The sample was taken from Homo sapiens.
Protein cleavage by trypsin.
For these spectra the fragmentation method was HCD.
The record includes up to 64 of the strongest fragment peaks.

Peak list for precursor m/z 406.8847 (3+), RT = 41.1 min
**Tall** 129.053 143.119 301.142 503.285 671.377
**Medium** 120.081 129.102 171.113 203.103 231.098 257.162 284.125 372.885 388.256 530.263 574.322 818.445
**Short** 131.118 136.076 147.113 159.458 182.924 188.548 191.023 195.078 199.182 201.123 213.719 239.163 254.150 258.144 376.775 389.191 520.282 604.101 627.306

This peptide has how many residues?
11 residues in total.

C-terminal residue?
It is lysine (K).

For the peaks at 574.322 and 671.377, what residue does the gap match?
The interval measures 97.055 and matches proline (P), residue mass 97.053.

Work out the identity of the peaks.
143.119,a2
503.285,y4
671.377,y6
120.081,immonium F
231.098,internal TE
574.322,y5
818.445,y7
530.263,b5-H2O
203.103,internal TE-CO
171.113,b2
129.102,y1-H2O
388.256,y3
284.125,internal PAD
257.162,y2-H2O
258.144,y2-NH3
147.113,y1
254.150,b3-H2O

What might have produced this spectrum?
GLTEFPADLQK
Chance of being right: 0.99
Alternatives: n/a